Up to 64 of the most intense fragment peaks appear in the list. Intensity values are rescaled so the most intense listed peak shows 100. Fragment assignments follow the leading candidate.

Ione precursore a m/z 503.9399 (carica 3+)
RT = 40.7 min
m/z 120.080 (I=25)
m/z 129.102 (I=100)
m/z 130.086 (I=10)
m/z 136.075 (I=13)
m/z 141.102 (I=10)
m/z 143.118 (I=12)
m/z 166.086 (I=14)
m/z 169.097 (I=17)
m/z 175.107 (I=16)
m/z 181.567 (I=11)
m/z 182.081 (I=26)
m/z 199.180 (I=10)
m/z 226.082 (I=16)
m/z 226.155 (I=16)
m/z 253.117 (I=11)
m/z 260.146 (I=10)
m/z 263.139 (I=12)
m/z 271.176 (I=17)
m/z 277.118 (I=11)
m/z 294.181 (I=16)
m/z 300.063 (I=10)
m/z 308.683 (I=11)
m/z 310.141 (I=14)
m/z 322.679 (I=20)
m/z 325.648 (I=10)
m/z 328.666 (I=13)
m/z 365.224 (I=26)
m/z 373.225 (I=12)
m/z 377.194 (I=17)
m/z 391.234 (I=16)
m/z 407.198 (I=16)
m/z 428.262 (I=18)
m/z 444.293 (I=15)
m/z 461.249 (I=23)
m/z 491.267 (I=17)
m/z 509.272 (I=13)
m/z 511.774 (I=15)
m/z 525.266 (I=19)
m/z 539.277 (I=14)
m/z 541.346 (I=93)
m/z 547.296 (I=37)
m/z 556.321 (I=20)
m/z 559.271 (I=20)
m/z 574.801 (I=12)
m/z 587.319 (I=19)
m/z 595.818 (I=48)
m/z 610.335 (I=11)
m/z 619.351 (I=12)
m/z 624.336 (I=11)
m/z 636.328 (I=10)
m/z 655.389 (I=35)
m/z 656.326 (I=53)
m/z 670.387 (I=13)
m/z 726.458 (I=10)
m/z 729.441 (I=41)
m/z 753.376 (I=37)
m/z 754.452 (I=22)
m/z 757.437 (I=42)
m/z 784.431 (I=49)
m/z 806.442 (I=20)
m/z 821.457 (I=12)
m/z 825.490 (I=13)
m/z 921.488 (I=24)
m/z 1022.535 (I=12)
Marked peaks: 559.271 = y5 | 656.326 = y6 | 328.666 = y6(2+) | 753.376 = y7 | 377.194 = y7(2+) | 547.296 = b5 | 322.679 = b6(2+) | 757.437 = b7 | 143.118 = a2 | 729.441 = a7 | 136.075 = immonium Y
Possible peptides:
1. AVGRYPIPPPDAKE [90%]
Error: -0.6 ppm; Bonds covered: 5 of 13; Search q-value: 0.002; Observed mass: 1508.798 Da; Specificity: one end was not made by the enzyme

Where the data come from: Sample species: Homo sapiens. The study determines cryo-EM structures of assembled TDP-43 filaments from prefrontal cortex of individuals with type A FTLD-TDP. Mass spectrometry of the sarkosyl-insoluble, pronase-treated filament fraction was used to identify post-translational modifications of assembled TDP-43. The two runs are STAGE-tip fractions of chymotryptic digests; there is no control group. Enzymatic digestion was performed using chymotrypsin. Instrument: Orbitrap Eclipse, HCD.